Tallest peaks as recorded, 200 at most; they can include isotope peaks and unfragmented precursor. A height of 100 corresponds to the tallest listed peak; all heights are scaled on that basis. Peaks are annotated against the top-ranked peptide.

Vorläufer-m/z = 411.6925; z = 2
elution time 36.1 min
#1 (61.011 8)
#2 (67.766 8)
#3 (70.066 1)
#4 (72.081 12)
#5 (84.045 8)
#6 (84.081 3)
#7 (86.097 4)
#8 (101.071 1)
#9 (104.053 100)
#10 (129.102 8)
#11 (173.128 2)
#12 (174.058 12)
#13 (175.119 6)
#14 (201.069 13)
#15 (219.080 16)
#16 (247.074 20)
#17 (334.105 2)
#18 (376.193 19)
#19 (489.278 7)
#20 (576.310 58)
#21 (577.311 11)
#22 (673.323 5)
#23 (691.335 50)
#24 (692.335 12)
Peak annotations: 86.10: immonium L/I, 104.05: immonium M, 175.12: y1, 219.08: a2, 247.07: b2, 334.11: b3, 376.19: y3, 489.28: y4, 576.31: y5, 577.31: y5 13C, 673.32: y6-18, 691.34: y6, 692.34: y6 13C
Candidates: {"MDSINSR": "99%"}
Theoretical neutral mass: 821.3702 Da
Precursor mass error: +0.4 ppm
Cleavages seen: 5 of 6
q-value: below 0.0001
Protein match: Transcriptional accessory protein (yhgF, Q88R88)
Protein's organism: Pseudomonas putida
Observed mass: 821.370 Da

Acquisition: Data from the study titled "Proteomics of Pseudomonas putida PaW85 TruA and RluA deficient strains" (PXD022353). Sample from Pseudomonas putida KT2440. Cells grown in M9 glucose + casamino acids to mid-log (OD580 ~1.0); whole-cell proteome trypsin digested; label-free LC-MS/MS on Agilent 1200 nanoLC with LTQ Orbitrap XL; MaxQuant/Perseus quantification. Recorded for this sample: strain: PaW85 (KT2440 isogenic); material: whole cells; genotype: truA deletion; medium: M9 glucose + casamino acids; time: mid-log phase. Peptides were produced with trypsin as the protease. Acquisition was done on LTQ Orbitrap XL.